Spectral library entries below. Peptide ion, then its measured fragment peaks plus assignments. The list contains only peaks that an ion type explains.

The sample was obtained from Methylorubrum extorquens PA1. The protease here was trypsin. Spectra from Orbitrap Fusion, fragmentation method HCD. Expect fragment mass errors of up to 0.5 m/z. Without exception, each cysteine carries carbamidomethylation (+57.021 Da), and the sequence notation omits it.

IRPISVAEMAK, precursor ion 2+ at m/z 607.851
<peaks>
mz 129.14 intensity 0.98 y1-H2O
mz 147.12 intensity 0.71 y1
mz 218.07 intensity 0.31 y2
mz 270.25 intensity 0.29 b2
mz 349.13 intensity 0.37 y3
mz 369.24 intensity 0.21 b7++
mz 478.45 intensity 0.21 y4
mz 598.69 intensity 0.84 parent-H2O++
mz 735.36 intensity 0.21 y7
mz 737.50 intensity 0.31 b7
mz 866.55 intensity 1.00 b8
mz 867.54 intensity 0.43 b8 isotope
mz 945.64 intensity 0.90 y9
mz 946.60 intensity 0.23 y9 isotope
mz 997.66 intensity 0.33 b9
mz 1068.67 intensity 0.50 b10
mz 1069.60 intensity 0.27 b10 isotope
</peaks>
Conf.: 0.99

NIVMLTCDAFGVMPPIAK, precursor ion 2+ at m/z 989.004
<peaks>
mz 200.22 intensity 0.30 a2 or y2-H2O
mz 218.13 intensity 0.11 y2
mz 228.12 intensity 0.47 b2
mz 299.05 intensity 0.32 a3
mz 327.21 intensity 0.41 b3
mz 458.27 intensity 0.25 b4
mz 507.39 intensity 0.15 y5-H2O
mz 525.39 intensity 1.00 y5
mz 526.38 intensity 0.13 y5 isotope
mz 571.38 intensity 0.30 b5
mz 656.44 intensity 0.37 y6
mz 812.51 intensity 0.21 y8
mz 959.58 intensity 0.15 y9
mz 979.97 intensity 0.39 parent-H2O++
</peaks>
Conf.: 0.99